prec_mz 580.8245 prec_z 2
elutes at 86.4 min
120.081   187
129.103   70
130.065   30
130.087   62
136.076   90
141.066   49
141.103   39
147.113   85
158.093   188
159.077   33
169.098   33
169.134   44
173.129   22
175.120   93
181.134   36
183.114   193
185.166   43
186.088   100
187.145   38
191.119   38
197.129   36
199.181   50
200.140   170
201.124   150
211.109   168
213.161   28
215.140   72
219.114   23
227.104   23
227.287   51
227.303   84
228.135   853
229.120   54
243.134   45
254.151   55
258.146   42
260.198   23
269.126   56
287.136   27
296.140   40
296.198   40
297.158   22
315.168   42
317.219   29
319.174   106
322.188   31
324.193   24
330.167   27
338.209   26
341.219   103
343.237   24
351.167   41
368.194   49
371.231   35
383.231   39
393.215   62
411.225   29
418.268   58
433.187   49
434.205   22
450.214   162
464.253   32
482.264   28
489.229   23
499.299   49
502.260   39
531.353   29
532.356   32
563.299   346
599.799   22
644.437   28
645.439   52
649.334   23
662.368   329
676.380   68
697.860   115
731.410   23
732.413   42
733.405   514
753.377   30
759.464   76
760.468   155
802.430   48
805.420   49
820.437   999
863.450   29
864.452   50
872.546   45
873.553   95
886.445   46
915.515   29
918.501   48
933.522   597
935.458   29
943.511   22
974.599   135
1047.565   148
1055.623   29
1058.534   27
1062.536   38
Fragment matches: y1 +R = 175.12, y3 +GS = 319.17, y4 +M = 450.21, y5 +I = 563.30, y6 +V = 662.37, y7 +A = 733.41, y8 +S = 820.44, y9 +L = 933.52, y10 +N = 1047.57, b2 +LN = 228.14, b3 +L = 341.22, y1-NH3 = 158.09, y4-NH3 = 433.19, y8-H2O = 802.43, y9-H2O = 915.52, b2-NH3 = 211.11, b3-NH3 = 324.19, b4-NH3 = 411.23, b5-NH3 = 482.26, a2 = 200.14, internal SA-H2O = 141.07, internal SA = 159.08, internal LS-CO = 173.13, internal LS-H2O = 183.11, internal VI-CO = 185.17, internal LS = 201.12, internal VI = 213.16, internal SAV = 258.15, internal NLS-H2O = 297.16, internal NLS = 315.17, internal LSAV = 371.23
Matches:
1. LNLSAVIMGSR [99%]
Molecular formula: C49H89N15O15S; Matched intensity: 62%; Neutral mass: 1159.634 Da

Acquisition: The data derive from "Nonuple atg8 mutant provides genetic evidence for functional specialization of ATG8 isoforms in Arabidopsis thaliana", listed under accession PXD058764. The sample was obtained from Arabidopsis thaliana. The sample: strain: Col-0; material: seedlings, 7-day-old; extract: streptavidin pull-down of biotinylated proteins, on-bead trypsin digest. The peptides result from digestion with trypsin. Mass spectrometer: Orbitrap Exploris 480. Fragmentation method: HCD.